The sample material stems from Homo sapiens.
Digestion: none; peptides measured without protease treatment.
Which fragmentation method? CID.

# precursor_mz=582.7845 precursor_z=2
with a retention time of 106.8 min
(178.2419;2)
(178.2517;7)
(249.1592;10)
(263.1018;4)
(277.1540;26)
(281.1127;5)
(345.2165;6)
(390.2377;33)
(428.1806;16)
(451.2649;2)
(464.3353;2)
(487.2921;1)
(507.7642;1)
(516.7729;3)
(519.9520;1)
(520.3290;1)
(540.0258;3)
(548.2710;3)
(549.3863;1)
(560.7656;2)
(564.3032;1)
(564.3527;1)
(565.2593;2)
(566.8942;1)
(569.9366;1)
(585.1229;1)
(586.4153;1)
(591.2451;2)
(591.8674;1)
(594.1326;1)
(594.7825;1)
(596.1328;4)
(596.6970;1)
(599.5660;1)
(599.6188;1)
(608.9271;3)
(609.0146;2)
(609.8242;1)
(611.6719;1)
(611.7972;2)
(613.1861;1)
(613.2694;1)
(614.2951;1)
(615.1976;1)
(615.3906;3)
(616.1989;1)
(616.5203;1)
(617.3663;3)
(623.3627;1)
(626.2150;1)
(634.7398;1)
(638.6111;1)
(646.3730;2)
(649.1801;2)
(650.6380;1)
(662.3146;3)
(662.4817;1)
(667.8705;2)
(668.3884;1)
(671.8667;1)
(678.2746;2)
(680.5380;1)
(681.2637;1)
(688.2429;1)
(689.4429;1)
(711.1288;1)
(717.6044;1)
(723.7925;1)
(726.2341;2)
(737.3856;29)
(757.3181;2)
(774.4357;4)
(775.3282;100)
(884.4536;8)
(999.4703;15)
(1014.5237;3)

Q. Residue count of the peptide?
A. Peptide length = 9 residues.

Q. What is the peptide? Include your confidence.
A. IYIPSYFDF
Probability correct: 0.99

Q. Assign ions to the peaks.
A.
a2+: 249.1592
y2-H2O+: 263.1018
b2+: 277.1540
y2+: 281.1127
b3+: 390.2377
y3+: 428.1806
b4+: 487.2921
y4+: 591.2451
y5+: 678.2746
b6+: 737.3856
y6-H2O+: 757.3181
y6+: 775.3282
b7+: 884.4536